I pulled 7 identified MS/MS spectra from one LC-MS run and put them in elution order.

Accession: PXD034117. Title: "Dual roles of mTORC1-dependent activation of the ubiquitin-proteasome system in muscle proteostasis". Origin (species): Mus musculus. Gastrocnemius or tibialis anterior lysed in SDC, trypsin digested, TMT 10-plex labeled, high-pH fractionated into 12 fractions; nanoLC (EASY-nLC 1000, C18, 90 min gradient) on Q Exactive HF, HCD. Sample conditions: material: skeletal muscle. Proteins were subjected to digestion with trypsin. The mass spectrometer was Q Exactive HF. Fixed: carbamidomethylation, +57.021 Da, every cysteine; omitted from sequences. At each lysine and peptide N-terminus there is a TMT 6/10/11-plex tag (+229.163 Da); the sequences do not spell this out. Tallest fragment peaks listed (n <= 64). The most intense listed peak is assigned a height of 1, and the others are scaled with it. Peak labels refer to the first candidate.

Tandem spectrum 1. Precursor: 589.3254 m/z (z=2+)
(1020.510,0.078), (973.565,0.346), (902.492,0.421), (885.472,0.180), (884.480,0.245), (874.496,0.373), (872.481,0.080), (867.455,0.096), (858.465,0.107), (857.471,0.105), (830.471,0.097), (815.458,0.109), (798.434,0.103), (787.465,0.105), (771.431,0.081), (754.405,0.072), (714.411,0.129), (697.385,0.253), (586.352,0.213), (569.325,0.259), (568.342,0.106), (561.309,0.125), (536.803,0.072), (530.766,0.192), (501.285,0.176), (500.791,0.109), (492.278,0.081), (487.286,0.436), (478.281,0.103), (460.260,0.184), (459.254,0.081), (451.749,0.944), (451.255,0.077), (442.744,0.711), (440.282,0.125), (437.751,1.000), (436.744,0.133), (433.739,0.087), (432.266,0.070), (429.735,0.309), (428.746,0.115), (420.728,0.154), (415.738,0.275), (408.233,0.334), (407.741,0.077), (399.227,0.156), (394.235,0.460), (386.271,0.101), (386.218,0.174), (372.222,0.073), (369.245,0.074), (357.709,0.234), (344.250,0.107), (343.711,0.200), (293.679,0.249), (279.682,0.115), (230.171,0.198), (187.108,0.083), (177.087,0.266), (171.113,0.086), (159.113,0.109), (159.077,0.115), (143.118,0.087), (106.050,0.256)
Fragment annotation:
106.05 → y1
177.09 → y2
386.27 → b1
586.35 → b3
714.41 → b4
357.71 → b4(2+)
815.46 → b5
408.23 → b5(2+)
902.49 → b6
451.75 → b6(2+)
501.29 → b7(2+)
536.80 → b8(2+)
159.08 → y2-H2O
440.28 → b2-NH3
568.34 → b3-H2O
569.33 → b3-NH3
697.39 → b4-NH3
798.43 → b5-NH3
399.23 → b5-H2O(2+)
884.48 → b6-H2O
885.47 → b6-NH3
442.74 → b6-H2O(2+)
492.28 → b7-H2O(2+)
787.47 → a5
874.50 → a6
143.12 → VA-CO internal
159.11 → SV-CO internal
171.11 → VA internal
187.11 → SV internal
230.17 → tag ion
Matches:
1. RAEQTSVAS (99%)
PTMs: only the fixed ones; Precursor mass error: +5.2 ppm; Measured neutral mass: 1176.636 Da

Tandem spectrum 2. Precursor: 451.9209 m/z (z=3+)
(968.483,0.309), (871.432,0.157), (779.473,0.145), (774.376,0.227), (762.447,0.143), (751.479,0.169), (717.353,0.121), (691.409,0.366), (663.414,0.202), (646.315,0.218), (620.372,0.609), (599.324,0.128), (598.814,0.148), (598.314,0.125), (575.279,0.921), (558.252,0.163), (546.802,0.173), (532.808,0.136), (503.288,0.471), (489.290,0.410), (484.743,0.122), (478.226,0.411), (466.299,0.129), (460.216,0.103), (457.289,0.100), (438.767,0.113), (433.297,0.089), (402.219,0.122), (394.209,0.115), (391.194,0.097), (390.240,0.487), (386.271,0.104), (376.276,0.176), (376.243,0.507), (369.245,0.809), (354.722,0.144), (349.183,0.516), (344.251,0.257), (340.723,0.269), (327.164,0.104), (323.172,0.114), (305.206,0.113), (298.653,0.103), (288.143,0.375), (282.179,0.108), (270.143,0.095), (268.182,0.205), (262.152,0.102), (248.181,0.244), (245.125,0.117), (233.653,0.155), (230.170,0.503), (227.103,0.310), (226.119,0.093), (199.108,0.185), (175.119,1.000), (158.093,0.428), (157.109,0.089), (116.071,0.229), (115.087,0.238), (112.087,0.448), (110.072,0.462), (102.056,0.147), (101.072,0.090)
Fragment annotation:
175.12 → y1
262.15 → y2
349.18 → y3
478.23 → y4
575.28 → y5
288.14 → y5(2+)
646.32 → y6
717.35 → y7
774.38 → y8
871.43 → y9
968.48 → y10
484.74 → y10(2+)
386.27 → b1
354.72 → b5(2+)
779.47 → b6
390.24 → b6(2+)
438.77 → b7(2+)
503.29 → b8(2+)
546.80 → b9(2+)
157.11 → y1-H2O
158.09 → y1-NH3
245.13 → y2-NH3
460.22 → y4-H2O
558.25 → y5-NH3
466.30 → b2-NH3
233.65 → b2-NH3(2+)
282.18 → b3-NH3(2+)
620.37 → b4-NH3
691.41 → b5-NH3
762.45 → b6-NH3
751.48 → a6
199.11 → PE-CO internal
226.12 → PGA internal
227.10 → PE internal
323.17 → PPGA internal
394.21 → PPGAA internal
102.06 → imm(E)
112.09 → imm(R-NH3)
230.17 → tag ion
Matches:
1. RPPGAAPESSR (99%)
PTMs: only the fixed ones; Precursor mass error: +3.3 ppm; Measured neutral mass: 1352.741 Da

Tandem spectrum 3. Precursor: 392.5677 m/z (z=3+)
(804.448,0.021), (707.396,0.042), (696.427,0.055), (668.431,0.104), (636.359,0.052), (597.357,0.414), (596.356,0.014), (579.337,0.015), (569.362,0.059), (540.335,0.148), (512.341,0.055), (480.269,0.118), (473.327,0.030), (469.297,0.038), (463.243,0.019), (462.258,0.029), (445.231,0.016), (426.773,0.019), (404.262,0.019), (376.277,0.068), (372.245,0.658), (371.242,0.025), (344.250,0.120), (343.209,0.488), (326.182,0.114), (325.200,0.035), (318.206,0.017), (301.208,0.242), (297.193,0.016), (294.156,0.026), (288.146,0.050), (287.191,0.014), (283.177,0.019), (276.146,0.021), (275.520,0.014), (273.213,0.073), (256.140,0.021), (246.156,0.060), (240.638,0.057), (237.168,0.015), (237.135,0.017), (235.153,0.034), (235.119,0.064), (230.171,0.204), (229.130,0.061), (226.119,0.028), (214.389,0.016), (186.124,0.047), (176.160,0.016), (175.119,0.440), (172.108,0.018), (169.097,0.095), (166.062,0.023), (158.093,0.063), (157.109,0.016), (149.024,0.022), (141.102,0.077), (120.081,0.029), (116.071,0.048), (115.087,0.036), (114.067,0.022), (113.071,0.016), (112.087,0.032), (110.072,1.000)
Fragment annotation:
175.12 → y1
246.16 → y2
343.21 → y3
172.11 → y3(2+)
480.27 → y4
240.64 → y4(2+)
579.34 → y5
636.36 → y6
707.40 → y7
804.45 → y8
301.21 → b1
372.25 → b2
469.30 → b3
540.34 → b4
597.36 → b5
696.43 → b6
157.11 → y1-H2O
158.09 → y1-NH3
229.13 → y2-NH3
325.20 → y3-H2O
326.18 → y3-NH3
462.26 → y4-H2O
463.24 → y4-NH3
273.21 → a1
344.25 → a2
512.34 → a4
569.36 → a5
668.43 → a6
141.10 → AP-CO internal
169.10 → AP internal
226.12 → PAG internal
235.12 → HP internal
237.14 → VH internal
294.16 → GVH internal
110.07 → imm(H)
112.09 → imm(R-NH3)
230.17 → tag ion
Matches:
1. AAPAGVHPAR (99%)
PTMs: only the fixed ones; Precursor mass error: +3.3 ppm; Measured neutral mass: 1174.681 Da

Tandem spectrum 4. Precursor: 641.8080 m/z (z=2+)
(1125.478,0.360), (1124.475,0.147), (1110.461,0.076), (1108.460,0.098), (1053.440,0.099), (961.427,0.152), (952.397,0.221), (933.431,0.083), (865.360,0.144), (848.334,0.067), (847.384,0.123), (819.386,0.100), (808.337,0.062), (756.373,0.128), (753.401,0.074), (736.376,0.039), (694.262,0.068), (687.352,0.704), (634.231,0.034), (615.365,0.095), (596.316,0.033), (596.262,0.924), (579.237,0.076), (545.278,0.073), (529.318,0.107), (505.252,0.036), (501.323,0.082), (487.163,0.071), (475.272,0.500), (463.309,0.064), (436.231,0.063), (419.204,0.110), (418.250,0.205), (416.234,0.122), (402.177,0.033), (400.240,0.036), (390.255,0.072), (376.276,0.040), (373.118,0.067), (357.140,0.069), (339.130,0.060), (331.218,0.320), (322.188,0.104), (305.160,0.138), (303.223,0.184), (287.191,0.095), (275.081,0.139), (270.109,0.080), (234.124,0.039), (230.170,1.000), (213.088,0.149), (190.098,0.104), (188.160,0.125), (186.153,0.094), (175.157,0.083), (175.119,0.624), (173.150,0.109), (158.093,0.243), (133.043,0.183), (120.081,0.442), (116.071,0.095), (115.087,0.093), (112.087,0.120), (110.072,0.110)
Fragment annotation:
175.12 → y1
322.19 → y2
436.23 → y3
596.26 → y4
808.34 → y6
865.36 → y7
952.40 → y8
331.22 → b1
418.25 → b2
475.27 → b3
687.35 → b5
847.38 → b6
961.43 → b7
158.09 → y1-NH3
305.16 → y2-NH3
419.20 → y3-NH3
579.24 → y4-NH3
694.26 → y5-NH3
848.33 → y7-NH3
400.24 → b2-H2O
303.22 → a1
390.26 → a2
819.39 → a6
933.43 → a7
213.09 → PD internal
270.11 → GPD internal
275.08 → CN internal
357.14 → SGPD internal
373.12 → PDC internal
487.16 → PDCN internal
634.23 → PDCNF internal
112.09 → imm(R-NH3)
120.08 → imm(F)
133.04 → imm(C(cam))
230.17 → tag ion
Matches:
1. TSGPDCNFR (99%)
PTMs: only the fixed ones; Precursor mass error: +3.1 ppm; Measured neutral mass: 1281.601 Da

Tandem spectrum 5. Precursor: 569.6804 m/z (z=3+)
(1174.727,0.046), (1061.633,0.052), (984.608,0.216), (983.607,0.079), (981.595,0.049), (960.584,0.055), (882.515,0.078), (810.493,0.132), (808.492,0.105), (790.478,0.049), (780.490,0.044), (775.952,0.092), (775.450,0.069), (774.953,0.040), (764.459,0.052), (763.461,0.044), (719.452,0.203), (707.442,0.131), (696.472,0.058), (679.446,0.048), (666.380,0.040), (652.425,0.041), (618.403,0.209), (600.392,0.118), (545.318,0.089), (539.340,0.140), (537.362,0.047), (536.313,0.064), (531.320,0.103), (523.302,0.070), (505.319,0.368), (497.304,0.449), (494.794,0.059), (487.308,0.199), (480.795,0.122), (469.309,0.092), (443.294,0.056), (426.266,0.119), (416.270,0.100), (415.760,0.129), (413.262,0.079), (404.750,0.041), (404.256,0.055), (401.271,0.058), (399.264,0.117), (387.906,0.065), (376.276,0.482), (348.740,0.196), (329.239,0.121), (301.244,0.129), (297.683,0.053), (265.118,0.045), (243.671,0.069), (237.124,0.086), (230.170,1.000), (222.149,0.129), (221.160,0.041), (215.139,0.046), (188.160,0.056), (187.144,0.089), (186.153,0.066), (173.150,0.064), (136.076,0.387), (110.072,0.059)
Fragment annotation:
376.28 → y1
505.32 → y2
618.40 → y3
719.45 → y4
882.52 → y5
443.29 → b2
222.15 → b2(2+)
413.26 → b6(2+)
494.79 → b7(2+)
545.32 → b8(2+)
666.38 → b10(2+)
487.31 → y2-H2O
600.39 → y3-H2O
426.27 → b2-NH3
497.30 → b3-NH3
297.68 → b4-NH3(2+)
707.44 → b5-NH3
808.49 → b6-NH3
404.26 → b6-H2O(2+)
404.75 → b6-NH3(2+)
536.31 → b8-H2O(2+)
187.14 → LT-CO internal
215.14 → LT internal
237.12 → TY-CO internal
265.12 → TY internal
136.08 → imm(Y)
230.17 → tag ion
Matches:
1. GRAPLTYTLEK (99%)
PTMs: only the fixed ones; Precursor mass error: +3.6 ppm; Measured neutral mass: 1706.019 Da

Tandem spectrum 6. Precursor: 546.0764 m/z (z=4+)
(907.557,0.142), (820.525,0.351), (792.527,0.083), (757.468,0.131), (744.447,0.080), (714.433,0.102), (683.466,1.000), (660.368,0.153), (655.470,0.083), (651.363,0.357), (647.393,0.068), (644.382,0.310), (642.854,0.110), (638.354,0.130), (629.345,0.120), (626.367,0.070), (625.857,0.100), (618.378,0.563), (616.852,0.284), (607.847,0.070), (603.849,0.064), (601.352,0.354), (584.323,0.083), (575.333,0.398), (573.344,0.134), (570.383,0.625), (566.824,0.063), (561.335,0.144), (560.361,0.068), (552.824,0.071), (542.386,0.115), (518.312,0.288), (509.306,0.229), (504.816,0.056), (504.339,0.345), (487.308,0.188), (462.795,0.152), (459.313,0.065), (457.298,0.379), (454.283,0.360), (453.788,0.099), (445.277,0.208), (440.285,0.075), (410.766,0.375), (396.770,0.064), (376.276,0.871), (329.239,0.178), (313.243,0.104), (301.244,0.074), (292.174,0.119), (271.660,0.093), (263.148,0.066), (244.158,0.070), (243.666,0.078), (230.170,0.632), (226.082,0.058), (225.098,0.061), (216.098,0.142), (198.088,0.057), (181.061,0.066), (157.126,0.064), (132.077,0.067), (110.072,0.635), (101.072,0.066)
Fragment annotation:
376.28 → y1
504.34 → y2
618.38 → y3
329.24 → b1
457.30 → b2
570.38 → b3
683.47 → b4
820.53 → b5
410.77 → b5(2+)
907.56 → b6
454.28 → b6(2+)
518.31 → b7(2+)
575.33 → b8(2+)
625.86 → b9(2+)
487.31 → y2-NH3
244.16 → y2-NH3(2+)
601.35 → y3-NH3
714.43 → y4-NH3
445.28 → b6-H2O(2+)
509.31 → b7-H2O(2+)
566.82 → b8-NH3(2+)
616.85 → b9-H2O(2+)
660.37 → b10-H2O(2+)
301.24 → a1
542.39 → a3
655.47 → a4
792.53 → a5
198.09 → SQ-H2O internal
216.10 → SQ internal
225.10 → HS internal
101.07 → imm(Q)
110.07 → imm(H)
230.17 → tag ion
Matches:
1. VQLLHSQNTSLINQK (99%)
PTMs: only the fixed ones; Precursor mass error: +3.8 ppm; Measured neutral mass: 2180.276 Da

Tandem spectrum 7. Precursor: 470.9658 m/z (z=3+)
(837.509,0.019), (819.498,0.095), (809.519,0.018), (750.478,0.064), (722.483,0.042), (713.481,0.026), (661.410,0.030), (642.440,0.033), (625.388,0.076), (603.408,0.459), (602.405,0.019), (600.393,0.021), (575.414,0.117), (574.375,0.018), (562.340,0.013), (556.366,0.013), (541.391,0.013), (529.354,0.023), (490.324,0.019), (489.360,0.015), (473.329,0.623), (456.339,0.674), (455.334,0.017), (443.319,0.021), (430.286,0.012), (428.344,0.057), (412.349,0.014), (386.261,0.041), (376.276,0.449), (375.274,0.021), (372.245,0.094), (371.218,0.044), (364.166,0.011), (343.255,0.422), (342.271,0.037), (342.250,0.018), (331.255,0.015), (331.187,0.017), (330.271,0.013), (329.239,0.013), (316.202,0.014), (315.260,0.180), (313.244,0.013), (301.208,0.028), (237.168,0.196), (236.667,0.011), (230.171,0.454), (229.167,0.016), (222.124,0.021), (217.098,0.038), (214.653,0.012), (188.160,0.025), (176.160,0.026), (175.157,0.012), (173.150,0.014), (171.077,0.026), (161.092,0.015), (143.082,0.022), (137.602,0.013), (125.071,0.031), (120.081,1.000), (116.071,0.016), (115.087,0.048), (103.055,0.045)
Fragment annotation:
376.28 → y1
473.33 → y2
237.17 → y2(2+)
574.38 → y3
661.41 → y4
343.26 → b1
456.34 → b2
603.41 → b3
750.48 → b4
837.51 → b5
556.37 → y3-H2O
819.50 → b5-H2O
315.26 → a1
428.34 → a2
575.41 → a3
722.48 → a4
809.52 → a5
120.08 → imm(F)
230.17 → tag ion
Matches:
1. ILFFSTPK (99%)
PTMs: only the fixed ones; Precursor mass error: +4.8 ppm; Measured neutral mass: 1409.876 Da